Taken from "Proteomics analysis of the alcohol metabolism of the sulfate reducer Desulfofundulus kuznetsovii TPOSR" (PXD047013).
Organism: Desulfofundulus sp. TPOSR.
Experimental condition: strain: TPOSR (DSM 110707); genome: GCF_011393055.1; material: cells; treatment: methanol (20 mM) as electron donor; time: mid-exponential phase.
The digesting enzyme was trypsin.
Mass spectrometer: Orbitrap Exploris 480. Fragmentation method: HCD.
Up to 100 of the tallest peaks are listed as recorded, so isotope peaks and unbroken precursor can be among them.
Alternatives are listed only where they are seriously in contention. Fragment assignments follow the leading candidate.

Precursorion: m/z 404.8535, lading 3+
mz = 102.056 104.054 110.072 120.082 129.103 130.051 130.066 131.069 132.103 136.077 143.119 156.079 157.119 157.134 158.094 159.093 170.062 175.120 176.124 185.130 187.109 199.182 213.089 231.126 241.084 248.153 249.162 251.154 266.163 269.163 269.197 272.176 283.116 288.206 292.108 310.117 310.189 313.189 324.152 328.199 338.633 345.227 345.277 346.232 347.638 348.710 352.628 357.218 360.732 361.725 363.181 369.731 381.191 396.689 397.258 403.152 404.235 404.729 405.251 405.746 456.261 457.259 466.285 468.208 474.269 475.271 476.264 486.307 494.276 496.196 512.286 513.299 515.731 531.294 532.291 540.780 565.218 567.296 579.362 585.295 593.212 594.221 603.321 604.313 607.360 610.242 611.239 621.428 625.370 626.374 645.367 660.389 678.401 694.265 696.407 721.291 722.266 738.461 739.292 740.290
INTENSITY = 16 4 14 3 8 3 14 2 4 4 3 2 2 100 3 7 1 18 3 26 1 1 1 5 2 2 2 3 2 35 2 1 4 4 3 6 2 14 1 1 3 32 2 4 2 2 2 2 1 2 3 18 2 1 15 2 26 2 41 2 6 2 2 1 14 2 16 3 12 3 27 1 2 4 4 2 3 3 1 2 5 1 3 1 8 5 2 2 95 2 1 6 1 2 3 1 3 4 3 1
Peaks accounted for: 175.120 (y1), 288.206 (y2), 345.227 (y3), 474.269 (y4), 603.321 (y5), 310.117 (b3), 496.196 (b4), 610.242 (b5), 739.292 (b6), 158.094 (y1-NH3), 328.199 (y3-NH3), 456.261 (y4-H2O), 585.295 (y5-H2O), 292.108 (b3-H2O), 593.212 (b5-NH3), 722.266 (b6-NH3), 102.056 (immonium E), 110.072 (immonium H), 159.093 (immonium W), 176.124 (y1+i), 346.232 (y3+i), 457.259 (y4-H2O+i), 475.271 (y4+i), 594.221 (b5-NH3+i), 740.290 (b6+i)
Call: GDHWNEEGLR (prob. 0.99)
Formula: C51H73N17O18
Share of listed intensity explained: 22%
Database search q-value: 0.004
Observed mass: 1211.539 Da
Stretches of unproven order: G1-H3